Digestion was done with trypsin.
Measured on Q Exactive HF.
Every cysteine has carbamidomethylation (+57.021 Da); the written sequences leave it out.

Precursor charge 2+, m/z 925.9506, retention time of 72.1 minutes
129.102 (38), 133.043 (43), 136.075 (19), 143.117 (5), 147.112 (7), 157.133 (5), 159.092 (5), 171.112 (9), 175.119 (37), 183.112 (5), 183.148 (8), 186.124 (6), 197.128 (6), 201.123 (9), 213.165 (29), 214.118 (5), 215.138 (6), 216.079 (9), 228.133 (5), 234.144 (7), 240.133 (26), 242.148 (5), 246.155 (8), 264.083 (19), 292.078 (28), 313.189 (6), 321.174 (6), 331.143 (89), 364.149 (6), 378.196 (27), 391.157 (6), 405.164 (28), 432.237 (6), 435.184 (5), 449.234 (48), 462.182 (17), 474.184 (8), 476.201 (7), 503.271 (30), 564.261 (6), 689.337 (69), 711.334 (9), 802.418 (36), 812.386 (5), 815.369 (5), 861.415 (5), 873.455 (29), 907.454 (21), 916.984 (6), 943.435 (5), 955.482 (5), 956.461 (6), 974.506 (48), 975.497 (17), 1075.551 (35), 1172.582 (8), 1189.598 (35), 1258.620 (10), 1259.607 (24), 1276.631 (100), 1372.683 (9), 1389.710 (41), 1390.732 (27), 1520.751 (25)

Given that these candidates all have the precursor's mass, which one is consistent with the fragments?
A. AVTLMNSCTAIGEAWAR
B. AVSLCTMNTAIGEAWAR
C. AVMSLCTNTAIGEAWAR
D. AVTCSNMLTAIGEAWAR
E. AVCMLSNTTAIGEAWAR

Pick E, AVCMLSNTTAIGEAWAR. b and y ions matched in the spectrum: 9 for A, 9 for B, 10 for C, 9 for D and 16 for E.

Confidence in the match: very strong
Labelled peaks: 133.043 imm. C(cam) | 143.117 a2 | 159.092 imm. W | 171.112 b2 | 175.119 y1 | 183.112 internal LS-18 | 201.123 internal LS | 242.148 internal AIG | 246.155 y2 | 264.083 internal CM-28 | 292.078 internal CM | 331.143 b3 | 405.164 internal CML | 432.237 y3 | 462.182 b4 | 503.271 y4 | 689.337 y6 | 802.418 y7 | 873.455 y8 | 974.506 y9 | 1075.551 y10 | 1172.582 y11-17 | 1189.598 y11 | 1258.620 y12-18 | 1259.607 y12-17 | 1276.631 y12 | 1372.683 y13-17 | 1389.710 y13 | 1520.751 y14